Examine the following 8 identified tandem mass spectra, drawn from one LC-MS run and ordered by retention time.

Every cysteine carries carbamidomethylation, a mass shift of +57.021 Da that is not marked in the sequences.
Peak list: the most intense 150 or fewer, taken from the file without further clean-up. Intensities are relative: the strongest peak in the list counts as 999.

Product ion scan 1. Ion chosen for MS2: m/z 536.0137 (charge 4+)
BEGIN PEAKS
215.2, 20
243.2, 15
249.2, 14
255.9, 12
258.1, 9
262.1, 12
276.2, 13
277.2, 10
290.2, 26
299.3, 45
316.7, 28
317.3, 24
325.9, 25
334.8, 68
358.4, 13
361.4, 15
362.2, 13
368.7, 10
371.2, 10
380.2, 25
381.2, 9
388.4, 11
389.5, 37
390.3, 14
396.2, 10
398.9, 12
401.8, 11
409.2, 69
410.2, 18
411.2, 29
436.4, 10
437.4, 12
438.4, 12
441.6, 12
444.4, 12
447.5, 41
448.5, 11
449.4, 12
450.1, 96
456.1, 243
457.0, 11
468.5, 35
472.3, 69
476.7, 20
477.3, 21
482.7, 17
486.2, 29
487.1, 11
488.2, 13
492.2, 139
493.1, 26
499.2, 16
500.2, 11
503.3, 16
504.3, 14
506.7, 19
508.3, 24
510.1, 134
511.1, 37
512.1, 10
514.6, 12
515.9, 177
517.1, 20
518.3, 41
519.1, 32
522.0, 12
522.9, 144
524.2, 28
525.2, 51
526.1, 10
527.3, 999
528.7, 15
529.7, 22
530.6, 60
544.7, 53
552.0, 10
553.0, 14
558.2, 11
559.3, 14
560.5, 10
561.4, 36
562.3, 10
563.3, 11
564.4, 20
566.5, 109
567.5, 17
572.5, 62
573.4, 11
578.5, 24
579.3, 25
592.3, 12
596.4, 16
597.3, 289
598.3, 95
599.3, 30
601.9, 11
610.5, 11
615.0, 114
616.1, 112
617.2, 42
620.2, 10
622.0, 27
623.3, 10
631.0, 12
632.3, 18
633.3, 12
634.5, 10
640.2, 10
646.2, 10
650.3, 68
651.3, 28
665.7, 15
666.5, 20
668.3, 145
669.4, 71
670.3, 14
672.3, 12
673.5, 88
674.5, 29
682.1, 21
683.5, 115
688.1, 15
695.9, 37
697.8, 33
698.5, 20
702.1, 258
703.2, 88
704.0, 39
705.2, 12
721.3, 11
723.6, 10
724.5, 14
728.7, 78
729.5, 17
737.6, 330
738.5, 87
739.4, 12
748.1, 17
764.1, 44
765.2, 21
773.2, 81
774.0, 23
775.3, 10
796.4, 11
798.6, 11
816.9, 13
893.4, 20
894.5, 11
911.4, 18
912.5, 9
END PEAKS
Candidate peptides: {"GSTHQLHEQLVDGAASTFDK": "99%"}
Fragment ions:
409.2 → y(3)
410.2 → y(3)+i
492.2 → y(4)-18 or b(14)^3
510.1 → y(4) or b(9)^2
515.9 → b(15)^3
566.5 → b(10)^2
579.3 → y(5)-18
597.3 → y(5)
598.3 → y(5)+i
650.3 → y(6)-18
668.3 → y(6)
669.4 → y(6)+i
673.5 → b(12)^2
702.1 → b(13)^2
737.6 → b(14)^2
773.2 → b(15)^2

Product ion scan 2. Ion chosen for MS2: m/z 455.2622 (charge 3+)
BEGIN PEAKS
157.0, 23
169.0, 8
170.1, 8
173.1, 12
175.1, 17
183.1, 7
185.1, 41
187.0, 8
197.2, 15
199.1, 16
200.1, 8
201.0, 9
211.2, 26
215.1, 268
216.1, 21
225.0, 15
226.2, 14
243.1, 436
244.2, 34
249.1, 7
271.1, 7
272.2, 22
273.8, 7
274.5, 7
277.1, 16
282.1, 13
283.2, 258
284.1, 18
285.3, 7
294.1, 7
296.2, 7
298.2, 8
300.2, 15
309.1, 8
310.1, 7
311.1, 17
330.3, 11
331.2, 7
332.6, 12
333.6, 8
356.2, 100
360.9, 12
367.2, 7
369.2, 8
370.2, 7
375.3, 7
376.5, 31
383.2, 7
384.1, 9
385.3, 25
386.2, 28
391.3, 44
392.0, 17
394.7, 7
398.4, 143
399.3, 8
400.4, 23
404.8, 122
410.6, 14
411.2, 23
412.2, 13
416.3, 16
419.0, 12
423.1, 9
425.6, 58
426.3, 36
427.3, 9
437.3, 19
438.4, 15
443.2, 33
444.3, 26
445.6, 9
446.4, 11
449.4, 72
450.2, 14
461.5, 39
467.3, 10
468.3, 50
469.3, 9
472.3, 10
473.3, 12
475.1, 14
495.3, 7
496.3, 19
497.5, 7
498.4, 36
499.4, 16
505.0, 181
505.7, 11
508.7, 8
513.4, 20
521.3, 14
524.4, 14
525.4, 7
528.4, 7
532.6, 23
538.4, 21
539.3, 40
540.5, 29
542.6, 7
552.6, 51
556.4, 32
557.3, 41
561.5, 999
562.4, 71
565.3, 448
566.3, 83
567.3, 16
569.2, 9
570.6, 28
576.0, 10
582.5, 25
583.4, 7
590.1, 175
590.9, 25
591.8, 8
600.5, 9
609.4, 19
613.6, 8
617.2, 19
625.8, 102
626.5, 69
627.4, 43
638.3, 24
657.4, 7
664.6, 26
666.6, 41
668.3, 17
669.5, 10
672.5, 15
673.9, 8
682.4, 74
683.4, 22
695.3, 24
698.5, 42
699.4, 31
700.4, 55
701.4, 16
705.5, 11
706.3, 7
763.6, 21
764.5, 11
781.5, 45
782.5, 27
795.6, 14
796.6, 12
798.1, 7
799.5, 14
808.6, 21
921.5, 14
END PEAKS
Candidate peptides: {"IELSLGSVPGHVR": "99%"}
Source protein: Periplasmic binding protein/LacI sugar binding domain-containing protein (H641_09753, U1F7Q0)
Fragment ions:
215.1 → a(2)
243.1 → b(2)
283.2 → y(5)^2
356.2 → b(3)
404.8 → y(8)^2
411.2 → y(3)
443.2 → b(4)
468.3 → y(4)
469.3 → y(4)+i
505.0 → y(10)^2
556.4 → b(5)
561.5 → y(11)^2
565.3 → y(5)
566.3 → y(5)+i
625.8 → y(12)^2
700.4 → b(7)
701.4 → b(7)+i
808.6 → y(8)

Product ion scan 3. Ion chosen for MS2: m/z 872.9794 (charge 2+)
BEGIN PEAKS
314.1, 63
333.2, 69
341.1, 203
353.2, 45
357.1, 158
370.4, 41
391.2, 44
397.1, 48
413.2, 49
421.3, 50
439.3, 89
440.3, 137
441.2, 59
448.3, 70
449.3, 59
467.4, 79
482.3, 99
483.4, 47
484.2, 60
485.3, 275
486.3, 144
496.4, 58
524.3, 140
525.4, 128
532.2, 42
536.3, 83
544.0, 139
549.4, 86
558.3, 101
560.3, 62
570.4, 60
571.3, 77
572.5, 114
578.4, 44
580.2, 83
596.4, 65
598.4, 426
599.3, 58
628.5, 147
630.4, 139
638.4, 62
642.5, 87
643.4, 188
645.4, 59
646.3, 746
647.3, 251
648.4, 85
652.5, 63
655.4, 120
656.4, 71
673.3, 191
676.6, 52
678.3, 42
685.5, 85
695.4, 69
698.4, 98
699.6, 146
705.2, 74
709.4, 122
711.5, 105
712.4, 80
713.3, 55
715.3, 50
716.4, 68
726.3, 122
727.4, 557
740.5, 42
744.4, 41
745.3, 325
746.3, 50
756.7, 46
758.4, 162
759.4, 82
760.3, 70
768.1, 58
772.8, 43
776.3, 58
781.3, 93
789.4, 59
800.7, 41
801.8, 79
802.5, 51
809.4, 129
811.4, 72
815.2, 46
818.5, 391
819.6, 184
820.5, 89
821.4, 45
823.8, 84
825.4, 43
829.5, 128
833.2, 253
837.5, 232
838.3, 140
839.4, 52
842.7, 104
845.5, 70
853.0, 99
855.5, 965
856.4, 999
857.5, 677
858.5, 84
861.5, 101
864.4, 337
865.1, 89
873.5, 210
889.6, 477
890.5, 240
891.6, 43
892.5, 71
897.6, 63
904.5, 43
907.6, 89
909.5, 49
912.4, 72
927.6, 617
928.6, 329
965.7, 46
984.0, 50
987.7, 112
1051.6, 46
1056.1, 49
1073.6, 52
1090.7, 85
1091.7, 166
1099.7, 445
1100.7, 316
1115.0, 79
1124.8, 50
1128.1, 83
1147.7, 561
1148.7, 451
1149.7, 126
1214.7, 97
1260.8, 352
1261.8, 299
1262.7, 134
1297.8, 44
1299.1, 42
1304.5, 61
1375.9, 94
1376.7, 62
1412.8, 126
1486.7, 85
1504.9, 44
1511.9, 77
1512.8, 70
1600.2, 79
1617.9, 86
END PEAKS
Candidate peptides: {"KIQDLGYAPLPTDVSK": "99%"}
Fragment ions:
333.2 → y(3)
353.2 → b(3)-17
370.4 → b(3)
448.3 → y(4)
467.4 → b(4)-18
485.3 → b(4)
549.4 → y(5)
570.4 → a(5)
598.4 → b(5)
599.3 → b(5)+i
638.4 → b(6)-17
646.3 → y(6)
647.3 → y(6)+i
655.4 → b(6)
818.5 → b(7)
819.6 → b(7)+i
856.4 → y(8)
857.5 → y(8)+i
861.5 → a(8)
864.4 → p-18^2
889.6 → b(8)
890.5 → b(8)+i
909.5 → y(9)-18
927.6 → y(9)
928.6 → y(9)+i
1073.6 → y(10)-17
1090.7 → y(10)
1099.7 → b(10)
1100.7 → b(10)+i
1147.7 → y(11)
1148.7 → y(11)+i
1260.8 → y(12)
1261.8 → y(12)+i
1297.8 → b(12)
1375.9 → y(13)
1376.7 → y(13)+i
1412.8 → b(13)
1511.9 → b(14)
1512.8 → b(14)+i

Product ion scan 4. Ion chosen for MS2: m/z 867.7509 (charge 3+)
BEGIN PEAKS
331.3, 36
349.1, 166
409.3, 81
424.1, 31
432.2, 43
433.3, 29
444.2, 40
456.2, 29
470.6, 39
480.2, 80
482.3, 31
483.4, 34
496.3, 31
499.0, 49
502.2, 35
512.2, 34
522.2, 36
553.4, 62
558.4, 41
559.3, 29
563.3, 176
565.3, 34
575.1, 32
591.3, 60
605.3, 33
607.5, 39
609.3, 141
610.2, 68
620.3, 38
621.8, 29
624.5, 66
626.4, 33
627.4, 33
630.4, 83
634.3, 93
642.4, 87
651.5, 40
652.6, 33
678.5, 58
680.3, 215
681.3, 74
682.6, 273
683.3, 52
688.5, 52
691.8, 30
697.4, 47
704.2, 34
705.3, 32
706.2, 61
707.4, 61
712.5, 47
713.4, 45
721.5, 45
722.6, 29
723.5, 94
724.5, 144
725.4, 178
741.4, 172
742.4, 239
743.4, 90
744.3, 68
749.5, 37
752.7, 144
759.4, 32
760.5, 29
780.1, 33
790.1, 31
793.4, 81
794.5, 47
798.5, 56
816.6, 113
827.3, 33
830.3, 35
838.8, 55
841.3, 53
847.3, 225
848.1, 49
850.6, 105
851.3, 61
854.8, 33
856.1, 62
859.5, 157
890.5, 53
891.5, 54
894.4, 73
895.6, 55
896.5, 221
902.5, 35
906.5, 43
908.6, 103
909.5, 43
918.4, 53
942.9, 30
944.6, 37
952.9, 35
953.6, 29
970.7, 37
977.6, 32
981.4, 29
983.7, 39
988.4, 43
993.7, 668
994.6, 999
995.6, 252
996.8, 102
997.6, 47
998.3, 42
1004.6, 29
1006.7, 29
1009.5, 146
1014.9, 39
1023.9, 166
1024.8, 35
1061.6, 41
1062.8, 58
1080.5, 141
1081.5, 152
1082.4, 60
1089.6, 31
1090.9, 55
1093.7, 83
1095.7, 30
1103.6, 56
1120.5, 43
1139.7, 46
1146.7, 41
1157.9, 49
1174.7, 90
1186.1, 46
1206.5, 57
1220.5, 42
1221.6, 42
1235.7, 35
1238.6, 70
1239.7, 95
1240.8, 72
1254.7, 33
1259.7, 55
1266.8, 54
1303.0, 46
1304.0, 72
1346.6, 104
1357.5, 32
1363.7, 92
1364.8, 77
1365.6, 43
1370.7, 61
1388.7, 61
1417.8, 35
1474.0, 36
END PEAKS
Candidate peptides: {"EHIAATATISAGDPSVGETIAEAM[+15.9949]DK": "90%"}
Source protein: Chaperonin GroEL (groEL, U1F8I4)
Fragment ions:
409.3 → y(3)
480.2 → y(4)
522.2 → b(5)
591.3 → y(5)-18
609.3 → y(5)
610.2 → y(5)+i
680.3 → y(6)
681.3 → y(6)+i
682.6 → y(13)^2
752.7 → b(16)-18^2
793.4 → y(7)
794.5 → y(7)+i
847.3 → y(17)^2
894.4 → y(8)
908.6 → b(9)
909.5 → b(9)+i
977.6 → b(10)-18
1080.5 → y(10)
1238.6 → b(13)
1363.7 → y(13)
1364.8 → y(13)+i

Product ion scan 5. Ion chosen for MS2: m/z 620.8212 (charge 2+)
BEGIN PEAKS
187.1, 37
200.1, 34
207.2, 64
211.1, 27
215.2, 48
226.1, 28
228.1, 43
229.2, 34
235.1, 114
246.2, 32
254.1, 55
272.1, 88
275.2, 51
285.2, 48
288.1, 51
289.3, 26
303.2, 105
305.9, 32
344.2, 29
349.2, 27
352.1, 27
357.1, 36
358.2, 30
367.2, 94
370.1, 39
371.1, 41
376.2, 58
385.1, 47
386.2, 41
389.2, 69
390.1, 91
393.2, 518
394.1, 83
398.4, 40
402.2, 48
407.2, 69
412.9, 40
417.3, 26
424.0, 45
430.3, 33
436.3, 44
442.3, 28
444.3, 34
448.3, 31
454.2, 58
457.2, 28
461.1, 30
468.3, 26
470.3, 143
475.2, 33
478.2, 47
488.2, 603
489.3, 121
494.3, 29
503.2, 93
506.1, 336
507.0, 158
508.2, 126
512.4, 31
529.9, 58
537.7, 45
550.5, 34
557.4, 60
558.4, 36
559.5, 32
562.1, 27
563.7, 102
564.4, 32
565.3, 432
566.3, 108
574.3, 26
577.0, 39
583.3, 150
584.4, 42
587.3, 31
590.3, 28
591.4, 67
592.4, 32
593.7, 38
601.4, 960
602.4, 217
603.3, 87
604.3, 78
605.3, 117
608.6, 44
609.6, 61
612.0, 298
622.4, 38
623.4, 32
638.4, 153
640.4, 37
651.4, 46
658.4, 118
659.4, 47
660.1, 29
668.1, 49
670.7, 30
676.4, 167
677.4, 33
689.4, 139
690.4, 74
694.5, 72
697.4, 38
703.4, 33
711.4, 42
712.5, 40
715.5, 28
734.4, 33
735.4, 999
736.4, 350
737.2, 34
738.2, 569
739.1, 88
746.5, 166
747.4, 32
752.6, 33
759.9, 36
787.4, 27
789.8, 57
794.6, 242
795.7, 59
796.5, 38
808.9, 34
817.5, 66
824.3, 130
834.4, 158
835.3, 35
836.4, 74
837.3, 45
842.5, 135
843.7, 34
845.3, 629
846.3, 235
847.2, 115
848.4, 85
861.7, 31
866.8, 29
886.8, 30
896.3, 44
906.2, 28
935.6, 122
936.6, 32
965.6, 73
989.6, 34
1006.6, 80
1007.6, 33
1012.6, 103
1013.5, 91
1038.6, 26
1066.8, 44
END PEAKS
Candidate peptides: {"SFATVLGGDFAR": "99%"}
Fragment ions:
207.2 → a(2)
228.1 → y(2)-18
235.1 → b(2)
246.2 → y(2)
288.1 → b(3)-18
376.2 → y(3)-17
389.2 → b(4)-18
393.2 → y(3)
394.1 → y(3)+i
407.2 → b(4)
488.2 → b(5)-18
489.3 → b(5)-18+i
506.1 → b(5)
508.2 → y(4)
565.3 → y(5)
566.3 → y(5)+i
601.4 → b(6)-18
602.4 → b(6)-18+i
605.3 → y(6)-17
612.0 → p-18^2
658.4 → b(7)-18
659.4 → b(7)-18+i
676.4 → b(7)
677.4 → b(7)+i
735.4 → y(7)
736.4 → y(7)+i
834.4 → y(8)
835.3 → y(8)+i
935.6 → y(9)
936.6 → y(9)+i
1006.6 → y(10)
1007.6 → y(10)+i

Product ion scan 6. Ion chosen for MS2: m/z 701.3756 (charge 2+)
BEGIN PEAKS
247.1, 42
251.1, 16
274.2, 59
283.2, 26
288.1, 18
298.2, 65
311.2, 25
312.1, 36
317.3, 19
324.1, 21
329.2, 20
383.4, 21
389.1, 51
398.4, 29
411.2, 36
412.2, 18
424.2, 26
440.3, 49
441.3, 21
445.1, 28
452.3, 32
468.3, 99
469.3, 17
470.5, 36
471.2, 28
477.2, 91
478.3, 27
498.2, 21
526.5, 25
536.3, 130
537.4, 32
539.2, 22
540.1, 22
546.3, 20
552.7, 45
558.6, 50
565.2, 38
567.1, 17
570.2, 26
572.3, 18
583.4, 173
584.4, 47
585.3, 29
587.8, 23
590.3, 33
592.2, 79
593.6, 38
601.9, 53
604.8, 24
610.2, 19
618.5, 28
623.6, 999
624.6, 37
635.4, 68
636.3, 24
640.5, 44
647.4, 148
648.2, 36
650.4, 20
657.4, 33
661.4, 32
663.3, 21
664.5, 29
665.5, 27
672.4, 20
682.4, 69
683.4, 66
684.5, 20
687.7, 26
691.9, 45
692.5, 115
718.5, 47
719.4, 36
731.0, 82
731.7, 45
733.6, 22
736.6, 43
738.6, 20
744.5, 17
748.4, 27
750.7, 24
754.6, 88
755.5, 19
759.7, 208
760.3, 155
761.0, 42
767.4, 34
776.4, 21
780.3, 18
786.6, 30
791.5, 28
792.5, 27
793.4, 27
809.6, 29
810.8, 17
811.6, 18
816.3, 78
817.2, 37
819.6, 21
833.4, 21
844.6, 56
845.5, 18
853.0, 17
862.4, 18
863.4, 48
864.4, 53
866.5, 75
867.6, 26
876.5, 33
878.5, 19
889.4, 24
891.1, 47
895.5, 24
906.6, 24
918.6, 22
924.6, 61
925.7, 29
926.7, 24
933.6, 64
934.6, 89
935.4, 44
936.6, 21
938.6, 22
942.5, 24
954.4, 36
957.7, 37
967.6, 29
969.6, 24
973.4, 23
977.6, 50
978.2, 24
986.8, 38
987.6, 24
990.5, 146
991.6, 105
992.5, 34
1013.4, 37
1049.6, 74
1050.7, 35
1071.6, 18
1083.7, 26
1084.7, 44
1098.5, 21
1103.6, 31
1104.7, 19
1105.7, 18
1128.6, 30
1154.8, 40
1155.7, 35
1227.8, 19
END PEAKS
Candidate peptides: {"GVPVDADLVFDVR": "99%"}
Fragment ions:
274.2 → y(2)
440.3 → a(5)
468.3 → b(5)
469.3 → b(5)+i
536.3 → y(4)
537.4 → y(4)+i
623.6 → y(11)^2
635.4 → y(5)
692.5 → p-18^2
767.4 → b(8)
866.5 → b(9)
867.6 → b(9)+i
934.6 → y(8)
935.4 → y(8)+i
1049.6 → y(9)
1050.7 → y(9)+i
1128.6 → b(11)

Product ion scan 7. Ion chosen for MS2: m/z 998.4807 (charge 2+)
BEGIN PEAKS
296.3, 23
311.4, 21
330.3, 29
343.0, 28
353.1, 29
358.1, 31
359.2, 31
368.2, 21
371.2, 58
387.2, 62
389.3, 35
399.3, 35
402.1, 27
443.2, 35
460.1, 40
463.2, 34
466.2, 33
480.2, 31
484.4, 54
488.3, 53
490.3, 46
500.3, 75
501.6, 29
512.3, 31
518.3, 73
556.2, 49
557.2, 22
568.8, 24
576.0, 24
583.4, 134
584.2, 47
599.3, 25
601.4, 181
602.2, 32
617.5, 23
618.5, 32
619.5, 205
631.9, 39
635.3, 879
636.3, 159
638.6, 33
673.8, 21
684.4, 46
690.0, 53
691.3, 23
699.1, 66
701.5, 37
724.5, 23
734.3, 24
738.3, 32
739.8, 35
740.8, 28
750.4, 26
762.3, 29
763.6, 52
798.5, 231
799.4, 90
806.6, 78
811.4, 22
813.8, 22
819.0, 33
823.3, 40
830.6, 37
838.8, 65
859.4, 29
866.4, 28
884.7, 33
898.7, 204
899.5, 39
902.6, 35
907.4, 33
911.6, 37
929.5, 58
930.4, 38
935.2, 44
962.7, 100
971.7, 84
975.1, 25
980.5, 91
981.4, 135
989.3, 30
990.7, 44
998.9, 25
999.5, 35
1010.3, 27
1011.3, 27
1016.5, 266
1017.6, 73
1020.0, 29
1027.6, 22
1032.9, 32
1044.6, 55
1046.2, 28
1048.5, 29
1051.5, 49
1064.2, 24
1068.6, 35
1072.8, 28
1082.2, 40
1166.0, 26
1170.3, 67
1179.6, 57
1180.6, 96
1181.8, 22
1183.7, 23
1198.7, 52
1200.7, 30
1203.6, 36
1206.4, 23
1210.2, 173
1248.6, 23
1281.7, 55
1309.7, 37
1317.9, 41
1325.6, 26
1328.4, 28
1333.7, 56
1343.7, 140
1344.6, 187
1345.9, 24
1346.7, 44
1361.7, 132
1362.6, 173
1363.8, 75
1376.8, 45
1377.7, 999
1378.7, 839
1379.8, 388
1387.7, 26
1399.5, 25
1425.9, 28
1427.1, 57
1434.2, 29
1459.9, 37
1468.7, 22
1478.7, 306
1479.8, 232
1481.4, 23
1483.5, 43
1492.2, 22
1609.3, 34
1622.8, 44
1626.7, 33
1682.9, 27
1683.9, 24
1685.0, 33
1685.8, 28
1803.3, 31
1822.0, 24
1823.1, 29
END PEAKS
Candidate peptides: {"TVLGFTPTYSMYPEYAR": "99%"}
Source protein: Histidinol-phosphate aminotransferase (hisC, U1F2A1)
Fragment ions:
296.3 → b(3)-18
490.3 → a(5)
518.3 → b(5)
601.4 → b(6)-18
602.2 → b(6)-18+i
619.5 → b(6)
635.3 → y(5)
636.3 → y(5)+i
798.5 → y(6)
799.4 → y(6)+i
898.7 → y(15)^2
929.5 → y(7)
930.4 → y(7)+i
962.7 → b(9)-18
980.5 → b(9)
1016.5 → y(8)
1017.6 → y(8)+i
1179.6 → y(9)
1180.6 → b(11)-18
1181.8 → b(11)-18+i
1343.7 → b(12)-18
1344.6 → b(12)-17
1361.7 → b(12)
1377.7 → y(11)
1378.7 → y(11)+i
1478.7 → y(12)
1479.8 → y(12)+i
1682.9 → y(14)
1683.9 → y(14)+i
1822.0 → b(16)
1823.1 → b(16)+i

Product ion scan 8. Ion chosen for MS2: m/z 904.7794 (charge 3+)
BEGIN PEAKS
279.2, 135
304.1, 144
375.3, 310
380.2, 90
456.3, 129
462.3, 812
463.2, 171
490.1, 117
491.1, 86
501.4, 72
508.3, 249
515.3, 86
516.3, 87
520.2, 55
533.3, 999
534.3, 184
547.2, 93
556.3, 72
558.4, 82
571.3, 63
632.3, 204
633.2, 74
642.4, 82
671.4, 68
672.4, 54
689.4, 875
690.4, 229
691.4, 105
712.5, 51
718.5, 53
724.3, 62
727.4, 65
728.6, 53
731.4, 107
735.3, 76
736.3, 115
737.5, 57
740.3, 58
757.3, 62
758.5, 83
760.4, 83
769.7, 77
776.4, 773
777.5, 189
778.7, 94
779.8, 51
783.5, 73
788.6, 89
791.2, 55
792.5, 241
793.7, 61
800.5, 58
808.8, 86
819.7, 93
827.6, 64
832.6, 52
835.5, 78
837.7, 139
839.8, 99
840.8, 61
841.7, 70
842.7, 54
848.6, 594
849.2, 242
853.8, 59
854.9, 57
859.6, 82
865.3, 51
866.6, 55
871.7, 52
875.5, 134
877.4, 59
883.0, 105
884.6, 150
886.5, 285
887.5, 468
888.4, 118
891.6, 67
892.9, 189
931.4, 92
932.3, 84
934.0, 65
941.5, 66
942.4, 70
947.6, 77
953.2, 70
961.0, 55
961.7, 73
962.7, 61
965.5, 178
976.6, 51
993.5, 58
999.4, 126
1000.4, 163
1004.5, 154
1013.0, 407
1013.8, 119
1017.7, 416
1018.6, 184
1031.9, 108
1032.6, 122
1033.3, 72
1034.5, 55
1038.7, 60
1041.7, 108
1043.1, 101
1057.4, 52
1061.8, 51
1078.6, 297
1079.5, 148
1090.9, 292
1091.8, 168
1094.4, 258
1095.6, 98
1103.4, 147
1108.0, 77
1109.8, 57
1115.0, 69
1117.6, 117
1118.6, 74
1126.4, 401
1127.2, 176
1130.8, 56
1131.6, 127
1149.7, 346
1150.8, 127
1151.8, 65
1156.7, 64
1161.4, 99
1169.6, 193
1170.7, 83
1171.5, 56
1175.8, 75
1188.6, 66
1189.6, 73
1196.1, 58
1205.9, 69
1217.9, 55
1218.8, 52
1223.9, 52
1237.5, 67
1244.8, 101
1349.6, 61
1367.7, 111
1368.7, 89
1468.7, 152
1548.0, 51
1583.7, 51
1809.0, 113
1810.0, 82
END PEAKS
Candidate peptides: {"MFTQPMTQIASMTNLLQSGVASAER": "99%"}
Fragment ions:
279.2 → b(2)
304.1 → y(2)
375.3 → y(3)
380.2 → b(3)
462.3 → y(4)
463.2 → y(4)+i
508.3 → b(4)
515.3 → y(5)-18
516.3 → y(5)-17
533.3 → y(5)
534.3 → y(5)+i
632.3 → y(6)
633.2 → y(6)+i
671.4 → y(7)-18
689.4 → y(7)
690.4 → y(7)+i
736.3 → b(6)
737.5 → b(6)+i
776.4 → y(8)
777.5 → y(8)+i
848.6 → b(15)^2
886.5 → y(9)-18
887.5 → y(9)-17
888.4 → y(9)-17+i
965.5 → b(8)
1017.7 → y(10)
1018.6 → y(10)+i
1078.6 → b(9)
1079.5 → b(9)+i
1090.9 → b(20)^2
1103.4 → y(21)^2
1126.4 → b(21)^2
1130.8 → y(11)
1131.6 → b(10)-18
1149.7 → b(10)
1150.8 → b(10)+i
1169.6 → b(22)^2
1196.1 → b(23)-18^2
1217.9 → y(23)^2
1244.8 → y(12)
1349.6 → b(12)-18
1367.7 → b(12)
1368.7 → b(12)+i
1468.7 → b(13)
1809.0 → b(16)
1810.0 → b(16)+i

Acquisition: Origin (species): Cutibacterium granulosum DSM 20700. The proteins had been digested by trypsin. Instrument = Orbitrap Fusion Lumos; fragmentation = CID. Expect fragment mass errors of up to 0.5 m/z.